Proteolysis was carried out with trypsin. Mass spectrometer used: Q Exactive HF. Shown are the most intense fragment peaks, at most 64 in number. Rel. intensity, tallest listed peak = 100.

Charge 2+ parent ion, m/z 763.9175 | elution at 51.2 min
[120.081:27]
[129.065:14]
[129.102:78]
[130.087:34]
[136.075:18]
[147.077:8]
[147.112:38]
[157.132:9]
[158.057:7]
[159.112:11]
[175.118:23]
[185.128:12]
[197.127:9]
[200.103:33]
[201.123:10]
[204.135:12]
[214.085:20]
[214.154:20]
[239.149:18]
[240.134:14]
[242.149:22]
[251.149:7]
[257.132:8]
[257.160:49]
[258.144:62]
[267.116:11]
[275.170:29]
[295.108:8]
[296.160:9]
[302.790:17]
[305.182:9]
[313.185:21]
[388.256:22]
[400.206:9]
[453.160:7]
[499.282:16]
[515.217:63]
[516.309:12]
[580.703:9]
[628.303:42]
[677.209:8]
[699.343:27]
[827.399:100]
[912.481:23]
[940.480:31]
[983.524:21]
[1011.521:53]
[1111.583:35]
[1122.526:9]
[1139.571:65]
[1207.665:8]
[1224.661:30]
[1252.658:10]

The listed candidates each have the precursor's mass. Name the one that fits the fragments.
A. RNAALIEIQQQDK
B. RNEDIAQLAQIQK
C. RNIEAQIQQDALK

Best fit: B

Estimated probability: 0.99
Explained peaks: 129.102 y1-H2O | 130.087 y1-NH3 | 147.112 y1 | 157.132 internal IA-CO | 185.128 internal IA | 200.103 internal AQ | 214.154 internal QL-CO | 242.149 internal QL | 257.160 y2-H2O | 258.144 y2-NH3 | 275.170 y2 | 313.185 internal IAQ | 388.256 y3 | 499.282 y4-NH3 | 515.217 b4 | 516.309 y4 | 628.303 b5 | 699.343 b6 | 827.399 b7 | 912.481 a8 | 940.480 b8 | 983.524 a9 | 1011.521 b9 | 1111.583 a10 | 1139.571 b10 | 1224.661 a11 | 1252.658 b11